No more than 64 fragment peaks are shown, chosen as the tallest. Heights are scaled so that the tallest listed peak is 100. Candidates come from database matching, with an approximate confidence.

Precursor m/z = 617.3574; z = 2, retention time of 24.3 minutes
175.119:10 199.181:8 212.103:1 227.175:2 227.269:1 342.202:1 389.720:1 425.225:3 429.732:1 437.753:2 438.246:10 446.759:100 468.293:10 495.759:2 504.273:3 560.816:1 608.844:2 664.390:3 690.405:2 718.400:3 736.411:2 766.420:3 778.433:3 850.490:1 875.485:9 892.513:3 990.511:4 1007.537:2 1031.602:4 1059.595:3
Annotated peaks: 175.119 (y(1)); 468.293 (y(4)); 892.513 (y(8)); 446.759 (y(8)²⁺); 1007.537 (y(9)); 504.273 (y(9)²⁺); 560.816 (y(10)²⁺); 227.175 (b(2)); 342.202 (b(3)); 766.420 (b(7)); 1059.595 (b(10)); 664.390 (y(6)-NH3); 778.433 (y(7)-NH3); 389.720 (y(7)-NH3²⁺); 875.485 (y(8)-NH3); 438.246 (y(8)-NH3²⁺); 990.511 (y(9)-NH3); 495.759 (y(9)-NH3²⁺); 199.181 (a(2)); 1031.602 (a(10)); 608.844 (prec-NH3²⁺); 212.103 (internal PN); 425.225 (internal PNGR)
Top candidate: IIDPNGRPPVR (near certain)
Formula: C54H92N18O15
Monoisotopic mass: 1232.6990 Da
Error: +1.0 ppm
Explained intensity: 94%
Precursor neutral mass: 1232.700 Da
Residues whose order the peaks leave open: P4-R7, P8-V10

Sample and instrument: Digested with trypsin. Fragmented using HCD.